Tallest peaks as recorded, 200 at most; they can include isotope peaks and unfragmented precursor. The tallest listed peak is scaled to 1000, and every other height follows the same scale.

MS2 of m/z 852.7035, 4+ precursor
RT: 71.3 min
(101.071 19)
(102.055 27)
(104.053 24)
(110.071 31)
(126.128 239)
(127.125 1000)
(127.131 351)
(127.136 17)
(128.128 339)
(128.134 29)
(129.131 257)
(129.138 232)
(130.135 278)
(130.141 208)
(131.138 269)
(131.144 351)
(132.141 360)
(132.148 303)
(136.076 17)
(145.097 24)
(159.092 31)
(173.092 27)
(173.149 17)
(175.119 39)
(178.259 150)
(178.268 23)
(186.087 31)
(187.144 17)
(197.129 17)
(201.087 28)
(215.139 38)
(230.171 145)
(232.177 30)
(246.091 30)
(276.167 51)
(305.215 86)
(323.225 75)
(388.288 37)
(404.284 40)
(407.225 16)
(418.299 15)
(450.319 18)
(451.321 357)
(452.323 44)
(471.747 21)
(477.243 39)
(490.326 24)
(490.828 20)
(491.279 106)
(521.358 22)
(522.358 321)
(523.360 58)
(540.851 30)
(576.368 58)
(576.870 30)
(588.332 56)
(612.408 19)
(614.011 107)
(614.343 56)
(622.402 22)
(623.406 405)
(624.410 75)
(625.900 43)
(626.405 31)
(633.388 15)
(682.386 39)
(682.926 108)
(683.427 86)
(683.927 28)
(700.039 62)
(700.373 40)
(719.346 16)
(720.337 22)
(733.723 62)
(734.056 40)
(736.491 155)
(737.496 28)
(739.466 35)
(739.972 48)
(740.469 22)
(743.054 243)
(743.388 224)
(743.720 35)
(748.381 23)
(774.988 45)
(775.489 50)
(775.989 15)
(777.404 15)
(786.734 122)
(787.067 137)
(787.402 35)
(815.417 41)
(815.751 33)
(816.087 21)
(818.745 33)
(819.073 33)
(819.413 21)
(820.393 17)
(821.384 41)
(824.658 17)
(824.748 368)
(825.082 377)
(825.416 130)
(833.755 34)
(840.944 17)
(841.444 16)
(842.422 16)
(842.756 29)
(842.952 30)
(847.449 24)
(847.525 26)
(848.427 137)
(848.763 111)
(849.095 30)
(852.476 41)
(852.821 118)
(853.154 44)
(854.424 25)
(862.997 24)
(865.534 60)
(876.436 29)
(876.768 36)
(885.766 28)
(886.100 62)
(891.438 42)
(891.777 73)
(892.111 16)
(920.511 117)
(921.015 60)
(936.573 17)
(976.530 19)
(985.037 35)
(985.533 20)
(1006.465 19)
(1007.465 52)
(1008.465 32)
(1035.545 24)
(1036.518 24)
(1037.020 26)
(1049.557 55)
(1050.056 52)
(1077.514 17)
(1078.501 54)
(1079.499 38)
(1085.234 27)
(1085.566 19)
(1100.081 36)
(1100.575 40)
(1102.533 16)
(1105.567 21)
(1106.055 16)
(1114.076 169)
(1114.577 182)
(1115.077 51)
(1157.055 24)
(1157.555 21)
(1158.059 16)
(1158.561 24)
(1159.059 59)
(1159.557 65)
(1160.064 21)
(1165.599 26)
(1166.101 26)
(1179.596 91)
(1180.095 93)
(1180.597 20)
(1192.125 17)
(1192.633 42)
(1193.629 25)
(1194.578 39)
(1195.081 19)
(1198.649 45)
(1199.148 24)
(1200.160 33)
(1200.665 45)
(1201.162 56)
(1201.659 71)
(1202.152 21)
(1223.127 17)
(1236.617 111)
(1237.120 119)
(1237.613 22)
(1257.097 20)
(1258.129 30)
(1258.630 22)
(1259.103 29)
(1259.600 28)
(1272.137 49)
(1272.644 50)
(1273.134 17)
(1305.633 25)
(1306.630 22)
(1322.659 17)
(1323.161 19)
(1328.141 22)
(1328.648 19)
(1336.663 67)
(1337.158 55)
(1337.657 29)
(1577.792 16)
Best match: [TMTpro]-VK[TMTpro]EMTERLEDEEEMNAELTAK[TMTpro]
Reliability: high
Also possible: nothing close
Precursor mass error: +2.0 ppm; Bonds covered: 13 of 20; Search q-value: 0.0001; Neutral mass: 3406.785 Da; Order not shown by the fragments: K2-E9
What each peak is:
451.321: y1
522.358: y2
623.406: y3
736.491: y4
865.534: y5
936.573: y6
404.284: b1
862.997: b9^2
920.511: b10^2
614.011: b10^3
985.037: b11^2
1049.557: b12^2
700.039: b12^3
1114.076: b13^2
743.054: b13^3
1179.596: b14^2
786.734: b14^3
1236.617: b15^2
824.748: b15^3
1272.137: b16^2
848.427: b16^3
1336.663: b17^2
891.438: b17^3
847.525: y5-H2O
976.530: b11-NH3^2
1105.567: b13-NH3^2
1328.141: b17-NH3^2
145.097: internal-TA-CO
173.092: internal-TA
186.087: internal-NA
187.144: internal-LT-CO
197.129: internal-LT-H2O
201.087: internal-AE
215.139: internal-LT
246.091: internal-MN
102.055: Imm-E
104.053: Imm-M
305.215: intact tag
126.128: tag reporter
127.125: tag reporter
127.131: tag reporter
127.136: tag reporter
128.128: tag reporter
128.134: tag reporter
129.131: tag reporter
129.138: tag reporter
130.135: tag reporter
130.141: tag reporter
131.138: tag reporter
131.144: tag reporter
132.141: tag reporter
132.148: tag reporter
452.323: y1 isotope
523.360: y2 isotope
614.343: b10^3 isotope
624.410: y3 isotope
700.373: b12^3 isotope
737.496: y4 isotope
743.388: b13^3 isotope
743.720: b13^3 2nd isotope
787.067: b14^3 isotope
787.402: b14^3 2nd isotope
825.082: b15^3 isotope
825.416: b15^3 2nd isotope
848.763: b16^3 isotope
849.095: b16^3 2nd isotope
891.777: b17^3 isotope
892.111: b17^3 2nd isotope
921.015: b10^2 isotope
985.533: b11^2 isotope
1050.056: b12^2 isotope
1114.577: b13^2 isotope
1115.077: b13^2 2nd isotope
1180.095: b14^2 isotope
1180.597: b14^2 2nd isotope
1237.120: b15^2 isotope
1237.613: b15^2 2nd isotope
1272.644: b16^2 isotope
1328.648: b17-NH3^2 isotope
1337.158: b17^2 isotope
1337.657: b17^2 2nd isotope

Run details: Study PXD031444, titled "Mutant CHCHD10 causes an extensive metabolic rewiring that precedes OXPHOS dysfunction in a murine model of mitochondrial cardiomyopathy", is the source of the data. Species of origin: Mus musculus. Experimental condition: material: heart. Proteolysis was carried out with trypsin. Spectra were recorded on Orbitrap Fusion Lumos using HCD fragmentation.